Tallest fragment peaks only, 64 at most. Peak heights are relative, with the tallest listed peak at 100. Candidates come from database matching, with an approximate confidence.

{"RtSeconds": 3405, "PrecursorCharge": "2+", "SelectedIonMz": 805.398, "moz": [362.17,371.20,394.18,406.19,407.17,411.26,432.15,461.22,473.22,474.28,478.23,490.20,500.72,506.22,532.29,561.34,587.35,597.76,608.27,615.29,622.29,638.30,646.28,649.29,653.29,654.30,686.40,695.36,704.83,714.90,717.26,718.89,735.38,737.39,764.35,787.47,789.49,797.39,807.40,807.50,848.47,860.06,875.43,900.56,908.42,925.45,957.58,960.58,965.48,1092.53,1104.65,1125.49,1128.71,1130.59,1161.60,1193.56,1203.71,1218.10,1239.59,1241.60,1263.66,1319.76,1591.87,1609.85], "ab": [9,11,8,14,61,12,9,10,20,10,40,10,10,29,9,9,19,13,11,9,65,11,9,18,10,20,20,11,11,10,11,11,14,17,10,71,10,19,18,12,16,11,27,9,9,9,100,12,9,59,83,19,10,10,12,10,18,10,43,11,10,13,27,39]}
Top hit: LAWFDELLDTQMK
Assignment confidence: 90%
Formula: C74H112N16O22S
Calculated monoisotopic mass: 1608.7858 Da
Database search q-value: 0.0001
Protein match: SnoaL-like domain-containing protein (SAMN05444388_101607, A0A1M5GX70)
Residues: 98-110
Measured neutral mass: 1608.781 Da
Order taken from the database: L1-W3, D5-E6, D9-K13
Labelled peaks: 622.29 is y5; 735.38 is y6; 848.47 is y7; 1092.53 is y9; 1239.59 is y10; 371.20 is b3; 875.43 is b7; 704.83 is y11-NH3++; 615.29 is b5-H2O
Probable second peptide in the scan: YQDVFGLTVLDLAR [z=2] - 506.22 is b4; 587.35 is y5; 653.29 is b5; 787.47 is y7; 900.56 is y8; 957.58 is y9; 1104.65 is y10; 1203.71 is y11

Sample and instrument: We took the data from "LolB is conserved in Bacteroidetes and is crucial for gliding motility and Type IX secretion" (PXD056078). The sample under study is from Flavobacterium johnsoniae. The digestion used trypsin. Instrument: timsTOF Pro.